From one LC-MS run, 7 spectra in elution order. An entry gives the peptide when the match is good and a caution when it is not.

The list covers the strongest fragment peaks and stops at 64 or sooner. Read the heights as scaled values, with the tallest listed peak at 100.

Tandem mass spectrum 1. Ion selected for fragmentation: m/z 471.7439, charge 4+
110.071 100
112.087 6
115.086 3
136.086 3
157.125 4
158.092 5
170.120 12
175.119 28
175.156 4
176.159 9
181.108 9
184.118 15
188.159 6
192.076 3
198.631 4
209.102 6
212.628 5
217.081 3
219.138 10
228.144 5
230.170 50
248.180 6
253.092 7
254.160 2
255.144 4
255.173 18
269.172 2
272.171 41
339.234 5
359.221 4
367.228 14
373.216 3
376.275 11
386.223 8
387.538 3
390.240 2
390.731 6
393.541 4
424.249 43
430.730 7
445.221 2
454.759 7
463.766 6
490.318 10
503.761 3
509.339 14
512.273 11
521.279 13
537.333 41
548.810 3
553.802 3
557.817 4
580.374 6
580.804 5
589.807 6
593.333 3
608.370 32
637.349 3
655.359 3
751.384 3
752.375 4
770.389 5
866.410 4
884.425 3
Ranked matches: none found

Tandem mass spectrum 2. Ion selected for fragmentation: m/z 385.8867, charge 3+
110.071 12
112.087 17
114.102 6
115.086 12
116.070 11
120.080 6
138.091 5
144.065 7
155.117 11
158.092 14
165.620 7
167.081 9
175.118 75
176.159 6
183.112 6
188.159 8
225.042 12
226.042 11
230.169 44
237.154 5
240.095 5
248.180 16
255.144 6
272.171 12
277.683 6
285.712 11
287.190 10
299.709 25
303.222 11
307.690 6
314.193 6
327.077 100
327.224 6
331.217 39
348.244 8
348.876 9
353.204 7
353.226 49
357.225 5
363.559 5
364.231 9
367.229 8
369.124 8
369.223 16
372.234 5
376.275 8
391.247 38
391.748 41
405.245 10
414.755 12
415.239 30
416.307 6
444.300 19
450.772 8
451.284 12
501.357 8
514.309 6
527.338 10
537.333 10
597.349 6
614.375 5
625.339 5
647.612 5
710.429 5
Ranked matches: unidentified

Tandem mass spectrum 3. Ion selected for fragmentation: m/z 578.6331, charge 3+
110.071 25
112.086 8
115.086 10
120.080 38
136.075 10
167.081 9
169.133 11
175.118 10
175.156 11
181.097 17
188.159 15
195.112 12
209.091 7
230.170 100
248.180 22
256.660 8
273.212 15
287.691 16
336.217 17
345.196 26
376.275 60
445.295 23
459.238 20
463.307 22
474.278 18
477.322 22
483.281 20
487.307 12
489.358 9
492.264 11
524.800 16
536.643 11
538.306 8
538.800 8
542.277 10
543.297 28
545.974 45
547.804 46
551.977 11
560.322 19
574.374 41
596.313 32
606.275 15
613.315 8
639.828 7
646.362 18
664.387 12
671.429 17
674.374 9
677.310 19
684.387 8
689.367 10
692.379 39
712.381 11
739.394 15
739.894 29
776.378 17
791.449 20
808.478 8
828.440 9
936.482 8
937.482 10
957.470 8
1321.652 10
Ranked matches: unknown

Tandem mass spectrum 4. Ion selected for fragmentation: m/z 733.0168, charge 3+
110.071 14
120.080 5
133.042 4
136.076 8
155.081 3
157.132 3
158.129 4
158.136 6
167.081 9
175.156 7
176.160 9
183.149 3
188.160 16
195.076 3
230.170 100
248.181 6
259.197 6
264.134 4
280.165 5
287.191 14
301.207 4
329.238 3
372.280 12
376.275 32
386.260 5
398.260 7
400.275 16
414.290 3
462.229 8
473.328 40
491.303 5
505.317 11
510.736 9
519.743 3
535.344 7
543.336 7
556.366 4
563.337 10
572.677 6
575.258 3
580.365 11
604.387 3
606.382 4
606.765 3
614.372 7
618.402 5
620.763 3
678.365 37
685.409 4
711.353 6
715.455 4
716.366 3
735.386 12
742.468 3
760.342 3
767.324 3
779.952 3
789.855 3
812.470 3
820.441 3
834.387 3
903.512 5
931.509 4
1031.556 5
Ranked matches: no peptide assigned

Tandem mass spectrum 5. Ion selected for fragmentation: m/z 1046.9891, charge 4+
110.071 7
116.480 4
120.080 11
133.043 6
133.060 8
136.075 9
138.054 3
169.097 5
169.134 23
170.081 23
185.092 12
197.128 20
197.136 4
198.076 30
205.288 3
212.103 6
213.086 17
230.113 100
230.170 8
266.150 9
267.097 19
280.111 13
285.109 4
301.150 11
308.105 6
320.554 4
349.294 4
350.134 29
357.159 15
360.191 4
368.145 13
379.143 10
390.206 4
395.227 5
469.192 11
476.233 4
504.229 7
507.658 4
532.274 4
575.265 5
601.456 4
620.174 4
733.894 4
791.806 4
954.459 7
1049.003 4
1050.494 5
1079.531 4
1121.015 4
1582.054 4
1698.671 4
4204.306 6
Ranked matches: not identified

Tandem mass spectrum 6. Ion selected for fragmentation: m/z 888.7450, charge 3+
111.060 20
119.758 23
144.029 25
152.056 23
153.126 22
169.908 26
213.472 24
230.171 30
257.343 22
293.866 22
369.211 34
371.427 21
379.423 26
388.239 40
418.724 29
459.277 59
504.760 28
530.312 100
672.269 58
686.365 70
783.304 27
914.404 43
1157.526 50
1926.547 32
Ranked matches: none found

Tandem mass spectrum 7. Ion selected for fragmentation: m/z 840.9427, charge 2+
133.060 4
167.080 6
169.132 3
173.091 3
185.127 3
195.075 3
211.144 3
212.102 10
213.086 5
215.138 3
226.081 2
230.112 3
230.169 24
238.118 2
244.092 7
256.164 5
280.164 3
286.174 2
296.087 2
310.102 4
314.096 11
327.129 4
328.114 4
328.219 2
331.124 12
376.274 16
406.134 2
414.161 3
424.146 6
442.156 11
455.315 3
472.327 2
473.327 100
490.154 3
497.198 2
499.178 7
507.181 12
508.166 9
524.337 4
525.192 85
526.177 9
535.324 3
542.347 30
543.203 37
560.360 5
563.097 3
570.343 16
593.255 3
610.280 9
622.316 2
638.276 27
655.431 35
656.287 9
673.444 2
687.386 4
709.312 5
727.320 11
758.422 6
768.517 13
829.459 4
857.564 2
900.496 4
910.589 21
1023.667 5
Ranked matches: {"[TMT6plex]-AIS[Phospho]Y[Phospho]LATVPK[TMT6plex]": "25%", "[TMT6plex]-AISY[Phospho]LAT[Phospho]VPK[TMT6plex]": "5%"}
Too few site-determining ions to place the modification firmly.
Annotated peaks, taking the likeliest candidate:
* 376.27 = y1
* 473.33 = y2
* 673.44 = y4
* 857.56 = y6
* 455.32 = y2-H2O
* 655.43 = y4-H2O
* 286.17 = int. LAT
* 230.17 = intact tag

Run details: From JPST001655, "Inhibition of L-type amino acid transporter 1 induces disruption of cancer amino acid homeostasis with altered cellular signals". The specimen is from Homo sapiens. Conditions of this sample: material: biliary tract cancer cells; strain: KKU-100; time: 30 min; extract: Fe(III)-IMAC phosphopeptide enrichment. Cleavage enzyme: trypsin. Spectra were acquired on Q Exactive.